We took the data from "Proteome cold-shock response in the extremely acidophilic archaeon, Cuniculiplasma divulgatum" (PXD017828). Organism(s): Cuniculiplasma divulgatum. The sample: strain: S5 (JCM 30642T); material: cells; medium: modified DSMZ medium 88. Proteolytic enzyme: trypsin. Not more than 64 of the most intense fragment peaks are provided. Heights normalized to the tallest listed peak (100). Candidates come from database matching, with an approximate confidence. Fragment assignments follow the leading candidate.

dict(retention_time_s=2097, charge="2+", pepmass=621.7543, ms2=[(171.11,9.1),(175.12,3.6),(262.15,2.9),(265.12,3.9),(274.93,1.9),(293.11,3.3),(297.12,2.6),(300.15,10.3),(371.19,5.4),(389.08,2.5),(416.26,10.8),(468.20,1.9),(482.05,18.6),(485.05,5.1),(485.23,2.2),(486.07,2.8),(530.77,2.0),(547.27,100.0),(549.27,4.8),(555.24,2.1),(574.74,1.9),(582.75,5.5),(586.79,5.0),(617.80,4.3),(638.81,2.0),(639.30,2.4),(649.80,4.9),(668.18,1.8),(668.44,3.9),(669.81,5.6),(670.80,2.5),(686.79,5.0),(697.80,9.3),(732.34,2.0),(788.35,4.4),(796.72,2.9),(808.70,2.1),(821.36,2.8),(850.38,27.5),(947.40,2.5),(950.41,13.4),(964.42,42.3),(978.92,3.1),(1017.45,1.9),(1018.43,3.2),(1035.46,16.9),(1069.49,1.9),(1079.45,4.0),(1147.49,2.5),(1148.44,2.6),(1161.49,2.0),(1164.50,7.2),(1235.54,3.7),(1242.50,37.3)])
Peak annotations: 265.12 (a2+), 293.11 (b2+), 821.36 (y7+), 950.41 (y8+), 1079.45 (y9+), 1242.50 (p+)
Proposed peptides: {"YEEDDEDTVK": "90%"}
Mods: none
Molecular formula: C51H75N11O25
Theoretical neutral mass: 1241.4936 Da
Precursor error: +0.4 ppm
Bonds covered: 3 of 9
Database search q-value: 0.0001